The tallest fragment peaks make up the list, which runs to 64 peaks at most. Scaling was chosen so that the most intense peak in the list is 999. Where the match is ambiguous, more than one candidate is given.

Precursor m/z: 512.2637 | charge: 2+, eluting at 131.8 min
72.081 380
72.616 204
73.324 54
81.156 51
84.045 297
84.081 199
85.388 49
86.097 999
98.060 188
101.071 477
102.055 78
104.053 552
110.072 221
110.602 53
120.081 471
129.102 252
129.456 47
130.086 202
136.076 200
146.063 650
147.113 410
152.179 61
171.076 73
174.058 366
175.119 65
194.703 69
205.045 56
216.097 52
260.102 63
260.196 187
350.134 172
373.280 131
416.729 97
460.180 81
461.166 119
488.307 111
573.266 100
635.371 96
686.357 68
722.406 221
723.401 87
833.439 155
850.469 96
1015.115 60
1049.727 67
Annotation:
147.113,y1 +K
260.196,y2 +I
373.280,y3 +L
488.307,y4 +D
635.371,y5 +F
722.406,y6 +S
850.469,y7 +Q
174.058,b1 +[Acetyl]-M
129.102,y1-H2O
130.086,y1-NH3
833.439,y7-NH3
416.729,y7-H2O++
146.063,a1
216.097,QS internal
350.134,SFD internal
84.045,imm(Q-NH3)
84.081,imm(K-NH3)
86.097,imm(L/I)
101.071,imm(Q)
104.053,imm(M)
120.081,imm(F)
Possible peptides: {"[Acetyl]-MQSFDLIK": "very high, 99%"}
Mods: acetylation on the N-terminus
Monoisotopic mass: 1022.5107 Da
Mass error: +2.1 ppm
Explained intensity: 71%
Backbone bonds with an ion: 7 of 7
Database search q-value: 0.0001
From protein: AT5G14540 protein (At5g14540, B9DHK3)
Organism: Arabidopsis thaliana
Order taken from the database: none

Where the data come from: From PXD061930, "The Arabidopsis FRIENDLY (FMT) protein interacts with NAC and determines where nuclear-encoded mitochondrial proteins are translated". Biological source: Arabidopsis thaliana. Sample details: material: seedlings; time: 8 days growth, 6 h biotin labelling; medium: liquid medium; extract: streptavidin-purified biotinylated proteins, on-bead trypsin digest. For digestion, trypsin was used. Instrument for these spectra: Q Exactive Plus.